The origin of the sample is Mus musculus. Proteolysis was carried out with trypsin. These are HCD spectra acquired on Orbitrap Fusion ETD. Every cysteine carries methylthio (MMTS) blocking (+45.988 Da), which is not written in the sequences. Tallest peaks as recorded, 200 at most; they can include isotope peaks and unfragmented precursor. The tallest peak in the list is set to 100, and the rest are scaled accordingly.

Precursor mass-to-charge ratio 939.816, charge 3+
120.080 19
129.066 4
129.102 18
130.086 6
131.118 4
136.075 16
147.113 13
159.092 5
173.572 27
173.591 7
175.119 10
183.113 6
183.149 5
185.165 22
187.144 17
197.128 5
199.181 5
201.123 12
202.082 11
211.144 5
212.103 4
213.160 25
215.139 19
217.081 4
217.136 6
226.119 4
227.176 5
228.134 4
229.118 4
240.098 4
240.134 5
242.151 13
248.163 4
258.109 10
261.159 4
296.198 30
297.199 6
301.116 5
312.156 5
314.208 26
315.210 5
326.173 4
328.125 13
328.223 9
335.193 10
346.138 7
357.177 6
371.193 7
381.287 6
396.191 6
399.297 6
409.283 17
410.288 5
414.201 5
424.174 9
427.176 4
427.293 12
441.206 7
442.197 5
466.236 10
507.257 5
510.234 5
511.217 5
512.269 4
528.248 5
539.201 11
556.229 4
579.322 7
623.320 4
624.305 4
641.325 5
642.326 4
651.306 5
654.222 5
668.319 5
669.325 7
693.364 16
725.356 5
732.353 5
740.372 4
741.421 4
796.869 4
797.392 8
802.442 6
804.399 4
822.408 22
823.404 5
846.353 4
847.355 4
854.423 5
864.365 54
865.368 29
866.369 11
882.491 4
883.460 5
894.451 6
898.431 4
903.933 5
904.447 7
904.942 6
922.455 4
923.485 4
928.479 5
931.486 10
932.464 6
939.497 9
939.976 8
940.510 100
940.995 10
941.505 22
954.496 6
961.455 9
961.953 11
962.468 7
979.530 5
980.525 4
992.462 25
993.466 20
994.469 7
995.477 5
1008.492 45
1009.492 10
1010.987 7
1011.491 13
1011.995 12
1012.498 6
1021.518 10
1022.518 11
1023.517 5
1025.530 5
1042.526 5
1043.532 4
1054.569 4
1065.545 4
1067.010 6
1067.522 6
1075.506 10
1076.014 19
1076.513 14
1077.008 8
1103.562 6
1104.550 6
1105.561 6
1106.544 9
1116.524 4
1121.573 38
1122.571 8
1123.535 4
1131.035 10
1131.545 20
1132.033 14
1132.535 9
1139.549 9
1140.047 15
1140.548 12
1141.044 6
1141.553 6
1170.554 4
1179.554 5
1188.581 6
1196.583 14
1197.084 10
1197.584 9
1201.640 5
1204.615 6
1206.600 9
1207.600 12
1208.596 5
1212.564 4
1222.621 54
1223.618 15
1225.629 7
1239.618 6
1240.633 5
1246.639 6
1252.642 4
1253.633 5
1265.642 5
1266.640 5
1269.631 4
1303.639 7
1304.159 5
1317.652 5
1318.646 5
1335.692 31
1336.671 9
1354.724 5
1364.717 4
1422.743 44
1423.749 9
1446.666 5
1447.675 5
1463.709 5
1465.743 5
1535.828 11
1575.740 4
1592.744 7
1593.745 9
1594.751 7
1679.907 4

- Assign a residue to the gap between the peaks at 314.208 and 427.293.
  Spacing 113.085 -> leucine or isoleucine (L/I), residue mass 113.084.

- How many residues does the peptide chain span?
  24 amino acid residues.

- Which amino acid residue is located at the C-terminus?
  Residue: lysine (K).

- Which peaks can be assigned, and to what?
  147.113  y1
424.174  y3
539.201  y4
654.222  y5
864.365  y7
992.462  y8
1105.561  y9
1206.600  y10
668.319  y11++
1463.709  y12
732.353  y12++
1592.744  y13
796.869  y13++
903.933  y15++
961.455  y16++
1010.987  y17++
1075.506  y18++
1139.549  y19++
1252.642  y21++
213.160  b2
314.208  b3
427.293  b4
1354.724  b12
129.102  y1-H2O
130.086  y1-NH3
846.353  y7-H2O
1188.581  y10-H2O
1446.666  y12-NH3
1575.740  y13-NH3
1067.010  y18-NH3++
1131.035  y19-NH3++
296.198  b3-H2O
409.283  b4-H2O
185.165  a2
399.297  a4
326.173  int PLD
328.223  int TLL
357.177  int QEV
371.193  int LQE
297.199  b3-H2O isotope
315.210  b3 isotope
410.288  b4-H2O isotope
847.355  y7-H2O isotope
865.368  y7 isotope
866.369  y7 2nd isotope
961.953  y16++ isotope
993.466  y8 isotope
994.469  y8 2nd isotope
995.477  y8 3rd isotope
1011.491  y17++ isotope
1011.995  y17++ 2nd isotope
1012.498  y17++ 3rd isotope
1076.014  y18++ isotope
1076.513  y18++ 2nd isotope
1077.008  y18++ 3rd isotope
1131.545  y19-NH3++ isotope
1140.047  y19++ isotope
1140.548  y19++ 2nd isotope
1141.044  y19++ 3rd isotope
1207.600  y10 isotope
1208.596  y10 2nd isotope
1447.675  y12-NH3 isotope
1593.745  y13 isotope
1594.751  y13 2nd isotope

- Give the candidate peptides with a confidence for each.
  LVTLLQEVDTIEQETIKPLDDCQK [very high, 99%]

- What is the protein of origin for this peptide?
  Cytokine receptor-like factor 3 (Crlf3, Q9Z2L7), residues 74 to 97.